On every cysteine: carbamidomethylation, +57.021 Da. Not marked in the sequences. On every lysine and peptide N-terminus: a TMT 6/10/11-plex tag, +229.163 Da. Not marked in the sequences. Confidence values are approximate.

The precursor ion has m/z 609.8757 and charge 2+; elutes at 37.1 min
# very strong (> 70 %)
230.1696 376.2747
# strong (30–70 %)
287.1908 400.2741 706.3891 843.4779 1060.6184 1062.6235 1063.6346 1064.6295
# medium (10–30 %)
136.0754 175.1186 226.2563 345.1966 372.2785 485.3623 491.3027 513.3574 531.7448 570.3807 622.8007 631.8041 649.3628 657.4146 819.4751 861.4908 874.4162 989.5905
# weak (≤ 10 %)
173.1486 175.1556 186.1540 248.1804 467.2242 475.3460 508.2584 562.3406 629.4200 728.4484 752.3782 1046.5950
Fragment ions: [(230.1696, "cleaved tag"), (376.2747, "y1+"), (400.2741, "b2+"), (843.4779, "b7+"), (706.3891, "y5+"), (287.1908, "b1+"), (513.3574, "b3+"), (372.2785, "a2+"), (819.4751, "y6+"), (657.4146, "b5+"), (570.3807, "b4+"), (649.3628, "y4+"), (485.3623, "a3+"), (491.3027, "y2+"), (728.4484, "b6+"), (562.3406, "y3+"), (629.4200, "a5+")]
Leading candidate: GLLGSADK
Probability: 99%
Modifications: only the fixed ones
Monoisotopic mass: 1217.7385 Da
Precursor error: -1.4 ppm
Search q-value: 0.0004
Source protein: FAST kinase domain-containing protein 4 (TBRG4, Q969Z0)
Position in protein: 502-509
Observed mass: 1217.737 Da

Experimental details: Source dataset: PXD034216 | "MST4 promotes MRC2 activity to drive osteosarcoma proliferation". The origin of the sample is Homo sapiens. Conditions of this sample: strain: SaOS-2; material: osteosarcoma cells; tmt mix: MST4 overexpression and empty vector control, three replicates each. Enzymatic digestion was performed using trypsin. Mass spectrometer: Orbitrap Fusion. Fragmentation method: HCD.